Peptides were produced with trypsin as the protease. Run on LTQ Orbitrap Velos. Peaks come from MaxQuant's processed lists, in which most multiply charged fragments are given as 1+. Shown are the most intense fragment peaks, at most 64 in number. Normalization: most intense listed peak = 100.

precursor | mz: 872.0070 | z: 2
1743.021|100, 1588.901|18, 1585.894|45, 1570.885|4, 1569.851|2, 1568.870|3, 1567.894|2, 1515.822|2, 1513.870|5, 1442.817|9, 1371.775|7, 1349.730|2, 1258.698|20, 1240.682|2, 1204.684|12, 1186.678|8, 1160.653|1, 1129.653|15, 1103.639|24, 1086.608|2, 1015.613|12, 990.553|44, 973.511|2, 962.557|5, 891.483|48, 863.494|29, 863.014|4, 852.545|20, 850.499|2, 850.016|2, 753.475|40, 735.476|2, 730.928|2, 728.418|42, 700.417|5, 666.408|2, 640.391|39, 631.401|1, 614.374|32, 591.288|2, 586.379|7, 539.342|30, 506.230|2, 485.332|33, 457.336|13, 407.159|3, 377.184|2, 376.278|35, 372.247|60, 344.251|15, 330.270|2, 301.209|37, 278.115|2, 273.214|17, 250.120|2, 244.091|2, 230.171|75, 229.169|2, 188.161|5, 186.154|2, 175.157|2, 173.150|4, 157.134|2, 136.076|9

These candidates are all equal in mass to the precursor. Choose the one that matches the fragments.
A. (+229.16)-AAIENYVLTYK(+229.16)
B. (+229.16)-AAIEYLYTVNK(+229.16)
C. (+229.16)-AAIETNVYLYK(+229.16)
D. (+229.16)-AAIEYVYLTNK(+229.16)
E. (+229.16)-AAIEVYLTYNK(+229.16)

The answer is A.

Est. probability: 0.99
Peak annotations: y1 +K(+229.16) 376.278; y2 +Y 539.342; y3 +T 640.391; y4 +L 753.475; y5 +V 852.545; y6 +Y 1015.613; y7 +N 1129.653; y8 +E 1258.698; y9 +I 1371.775; y10 +A 1442.817; b1 +(+229.16)-A 301.209; b2 +A 372.247; b3 +I 485.332; b4 +E 614.374; b5 +N 728.418; b6 +Y 891.483; b7 +V 990.553; b8 +L 1103.639; b9 +T 1204.684; y8-H2O 1240.682; b8-NH3 1086.608; b9-H2O 1186.678; b10-H2O 1349.730; a1 273.214; a2 344.251; a3 457.336; a4 586.379; a7 962.557; precursor-H2O^2 863.014; precursor-NH3^2 863.494; precursor 1743.021; internal NY-CO 250.120; internal NY 278.115; internal NYV 377.184; internal ENY 407.159; internal ENYV 506.230; imm. Y 136.076; intact tag 230.171